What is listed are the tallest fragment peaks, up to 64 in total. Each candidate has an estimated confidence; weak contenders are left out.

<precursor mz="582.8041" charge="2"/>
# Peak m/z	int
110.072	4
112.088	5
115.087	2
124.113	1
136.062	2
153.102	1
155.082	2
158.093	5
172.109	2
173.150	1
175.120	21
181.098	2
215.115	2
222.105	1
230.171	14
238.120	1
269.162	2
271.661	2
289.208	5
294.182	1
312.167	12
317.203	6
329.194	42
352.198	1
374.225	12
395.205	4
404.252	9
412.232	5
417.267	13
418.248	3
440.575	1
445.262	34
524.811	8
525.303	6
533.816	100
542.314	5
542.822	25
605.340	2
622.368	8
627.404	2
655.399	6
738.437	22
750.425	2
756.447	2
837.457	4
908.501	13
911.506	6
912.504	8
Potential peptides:
  [TMT6plex]-SGAPLT[Phospho]PGR | almost certain
Elemental formula: C44[13C]4H83N13[15N]O17P; Calculated mass: 1163.5903 Da; Share of listed intensity explained: 73%; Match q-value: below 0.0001; Protein's organism: Mus musculus; Neutral mass: 1163.594 Da; Residues the ladder does not order: P7-G8
Peak identities:
533.816: p-H3PO4++
329.194: y3
445.262: b3
738.437: b6-H3PO4
175.120: y1
230.171: whole tag
417.267: a3
312.167: y3-NH3
374.225: b2
622.368: y6-H3PO4
655.399: b5
317.203: b1
158.093: y1-NH3
112.088: immonium R-NH3
412.232: y4-H3PO4
542.314: b4
289.208: a1
155.082: internal PG
627.404: a5
750.425: y8-H3PO4
215.115: y2-NH3

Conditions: The sample was taken from Mus musculus. Recorded for this sample: method: TMT labelled, phosphopeptide enrichment, LC-MS/MS. The peptides come from proteins digested with trypsin. Tandem mass spectra were obtained by HCD.